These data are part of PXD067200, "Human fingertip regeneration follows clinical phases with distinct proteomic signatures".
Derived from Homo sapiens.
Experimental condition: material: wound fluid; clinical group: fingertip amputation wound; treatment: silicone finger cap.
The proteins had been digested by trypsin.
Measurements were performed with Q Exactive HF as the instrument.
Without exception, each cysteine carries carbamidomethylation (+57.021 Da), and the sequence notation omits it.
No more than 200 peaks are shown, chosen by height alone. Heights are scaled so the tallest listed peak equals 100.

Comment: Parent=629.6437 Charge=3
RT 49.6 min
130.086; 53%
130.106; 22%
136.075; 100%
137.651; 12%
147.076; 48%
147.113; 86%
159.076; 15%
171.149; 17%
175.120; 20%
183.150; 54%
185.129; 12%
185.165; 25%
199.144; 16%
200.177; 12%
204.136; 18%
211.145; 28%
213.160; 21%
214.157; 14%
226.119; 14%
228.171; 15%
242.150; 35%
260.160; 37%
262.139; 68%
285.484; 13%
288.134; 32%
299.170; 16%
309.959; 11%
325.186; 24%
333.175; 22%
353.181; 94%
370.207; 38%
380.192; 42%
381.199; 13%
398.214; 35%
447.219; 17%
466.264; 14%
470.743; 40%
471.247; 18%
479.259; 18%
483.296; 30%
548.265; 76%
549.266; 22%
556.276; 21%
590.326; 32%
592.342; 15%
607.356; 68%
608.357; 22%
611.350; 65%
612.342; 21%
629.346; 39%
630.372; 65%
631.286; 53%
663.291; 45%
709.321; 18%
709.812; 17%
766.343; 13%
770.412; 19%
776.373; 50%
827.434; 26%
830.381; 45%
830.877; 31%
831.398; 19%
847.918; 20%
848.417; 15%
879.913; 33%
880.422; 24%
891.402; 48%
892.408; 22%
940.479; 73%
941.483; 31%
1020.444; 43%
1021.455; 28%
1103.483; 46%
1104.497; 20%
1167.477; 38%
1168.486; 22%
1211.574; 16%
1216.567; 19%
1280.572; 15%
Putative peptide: KVIEHIM(+15.99)EDLDTNADK, near certain
Modified residues: oxidation on M7
Chemical formula: C79H131N21O30S
Share of listed intensity explained: 47%
Cleavages seen: 14 of 15
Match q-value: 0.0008
Taxon: Homo sapiens
Neutral mass: 1885.909 Da
Order not fixed by the main ion series: I3-E4
Peak assignments: 130.086 y1-NH3, 147.113 y1, 200.177 a2, 211.145 b2-NH3, 228.171 b2, 262.139 y2, 333.175 y3, 380.192 int IEH, 381.199 int IEH M+1, 447.219 y4, 479.259 int VIEH, 548.265 y5, 549.266 y5 M+1, 556.276 b9++, 590.326 b5-NH3, 607.356 b5, 608.357 b5 M+1, 663.291 y6, 709.321 y12++, 776.373 y7, 830.381 y14++, 830.877 y14++ M+1, 847.918 y15-CH4SO++, 848.417 y15-CH4SO++ M+1, 879.913 y15++, 880.422 y15++ M+1, 891.402 y8, 892.408 y8 M+1, 1020.444 y9, 1021.455 y9 M+1, 1103.483 y10-CH4SO, 1167.477 y10, 1168.486 y10 M+1, 1216.567 y11-CH4SO, 1280.572 y11